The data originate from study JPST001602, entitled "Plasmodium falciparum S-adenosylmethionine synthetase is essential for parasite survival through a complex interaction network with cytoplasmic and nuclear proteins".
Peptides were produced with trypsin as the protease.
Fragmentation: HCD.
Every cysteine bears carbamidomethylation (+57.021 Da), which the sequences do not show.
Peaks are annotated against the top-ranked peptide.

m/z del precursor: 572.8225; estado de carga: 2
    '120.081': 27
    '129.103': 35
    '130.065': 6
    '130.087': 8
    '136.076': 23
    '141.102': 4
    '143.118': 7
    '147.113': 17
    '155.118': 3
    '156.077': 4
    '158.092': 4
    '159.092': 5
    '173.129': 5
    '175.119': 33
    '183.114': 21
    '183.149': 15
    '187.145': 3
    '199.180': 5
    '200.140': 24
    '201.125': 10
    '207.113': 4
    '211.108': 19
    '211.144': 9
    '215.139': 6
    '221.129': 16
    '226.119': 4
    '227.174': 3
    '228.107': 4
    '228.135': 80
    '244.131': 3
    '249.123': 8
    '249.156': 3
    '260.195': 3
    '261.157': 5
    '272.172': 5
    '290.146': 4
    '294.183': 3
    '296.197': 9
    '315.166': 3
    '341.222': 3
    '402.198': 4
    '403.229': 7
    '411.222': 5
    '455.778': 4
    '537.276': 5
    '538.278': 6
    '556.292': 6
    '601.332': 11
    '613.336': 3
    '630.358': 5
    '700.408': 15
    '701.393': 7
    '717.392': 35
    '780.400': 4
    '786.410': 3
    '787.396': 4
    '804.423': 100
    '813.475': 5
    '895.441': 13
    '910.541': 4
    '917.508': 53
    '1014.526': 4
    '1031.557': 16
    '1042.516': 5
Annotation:
175.119,y1
290.146,y2
403.229,y3
630.358,y5
717.392,y6
804.423,y7
917.508,y8
1031.557,y9
228.135,b2
341.222,b3
158.092,y1-NH3
613.336,y5-NH3
786.410,y7-H2O
787.396,y7-NH3
1014.526,y9-NH3
211.108,b2-NH3
411.222,b4-NH3
200.140,a2
173.129,int IS-CO
183.114,int IS-H2O
199.180,int LL-CO
201.125,int IS
227.174,int LL
315.166,int NIS
402.198,int NISS
Assignment: LNISSNLLDR
Chance of being right: 99%
Mods: none
Monoisotopic mass: 1143.6248 Da
Mass error: +4.9 ppm
Explained intensity: 58%
Bond coverage: 8 of 9
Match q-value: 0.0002